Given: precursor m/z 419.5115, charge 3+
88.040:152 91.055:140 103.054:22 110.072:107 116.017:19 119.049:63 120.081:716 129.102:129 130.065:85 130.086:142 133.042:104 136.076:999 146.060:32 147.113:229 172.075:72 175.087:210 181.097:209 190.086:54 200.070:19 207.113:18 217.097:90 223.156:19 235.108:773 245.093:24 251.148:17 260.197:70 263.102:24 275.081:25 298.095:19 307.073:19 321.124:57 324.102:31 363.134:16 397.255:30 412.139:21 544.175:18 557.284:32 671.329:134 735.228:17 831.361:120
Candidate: DFYC[Carbamidomethyl]NC[Carbamidomethyl]HIK
P(correct): 0.99
Modifications: carbamidomethylation on C4 and carbamidomethylation on C6
Elemental formula: C54H77N15O16S2
Explained intensity: 77%
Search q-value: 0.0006
Precursor neutral mass: 1255.513 Da
Residues whose order the peaks leave open: D1-F2
Ion assignments:
147.113: y1
260.197: y2
397.255: y3
557.284: y4
671.329: y5
831.361: y6
263.102: b2
129.102: y1-H2O
130.086: y1-NH3
245.093: b2-H2O
88.040: a1
235.108: a2
223.156: int. HI-CO
251.148: int. HI
275.081: int. C[Carbamidomethyl]N
298.095: int. C[Carbamidomethyl]H
324.102: int. YC[Carbamidomethyl]
412.139: int. NC[Carbamidomethyl]H
110.072: imm(H)
120.081: imm(F)
133.042: imm(C(cam))
136.076: imm(Y)

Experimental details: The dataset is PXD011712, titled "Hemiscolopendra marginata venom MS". Taxon: Hemiscolopendra marginata. Conditions of this sample: material: whole venom; treatment: spiked with E. coli protein standards. Proteins were digested with trypsin. Spectra from Q Exactive.